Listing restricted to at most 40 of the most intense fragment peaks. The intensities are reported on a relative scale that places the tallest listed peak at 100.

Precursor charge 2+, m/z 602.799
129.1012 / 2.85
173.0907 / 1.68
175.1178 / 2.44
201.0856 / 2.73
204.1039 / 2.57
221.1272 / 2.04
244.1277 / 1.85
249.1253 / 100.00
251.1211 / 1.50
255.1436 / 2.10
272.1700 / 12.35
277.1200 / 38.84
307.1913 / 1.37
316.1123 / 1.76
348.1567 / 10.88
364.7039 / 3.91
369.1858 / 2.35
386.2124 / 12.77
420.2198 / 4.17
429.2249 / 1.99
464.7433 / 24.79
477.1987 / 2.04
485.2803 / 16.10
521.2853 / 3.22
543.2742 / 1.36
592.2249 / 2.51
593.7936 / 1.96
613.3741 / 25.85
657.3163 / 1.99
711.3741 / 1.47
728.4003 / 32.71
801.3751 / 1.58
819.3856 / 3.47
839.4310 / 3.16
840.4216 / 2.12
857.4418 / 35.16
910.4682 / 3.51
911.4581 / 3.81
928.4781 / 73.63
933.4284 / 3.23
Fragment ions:
173.09  internal-AE-28
175.12  y1
201.09  internal-AE
244.13  internal-DK
249.13  a2
255.14  y2-17
272.17  y2
277.12  b2
307.19  y5^2
316.11  internal-AED
348.16  b3
364.70  y6^2
369.19  y3-17
386.21  y3
420.22  y7-18^2
429.22  y7^2
464.74  y8^2
477.20  b4
485.28  y4
521.29  y9^2
592.22  b5
593.79  p-18^2
613.37  y5
711.37  y6-17
728.40  y6
801.38  b7-18
819.39  b7
839.43  y7-18
840.42  y7-17
857.44  y7
910.47  y8-18
911.46  y8-17
928.48  y8
933.43  b8
Match: M[+31.9898]IAEDKVNPR 90%
Theoretical neutral mass: 1203.5918 Da
Share of listed intensity explained: 97%
Cleavages seen: 9 of 9
Protein match: TPR repeat-containing protein (Fjoh_0488, A5FMN9)
Protein positions: 295-304
Organism: Flavobacterium johnsoniae
Neutral mass: 1203.583 Da

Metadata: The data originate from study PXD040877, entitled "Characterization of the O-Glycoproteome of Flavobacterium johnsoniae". Sample organism: Flavobacterium johnsoniae UW101. Sample details: strain: UW101; material: soluble fraction; extract: SDS-PAGE gel bands, trypsin digest. The protease here was trypsin. The mass spectrometer used for acquisition was Orbitrap Fusion Lumos.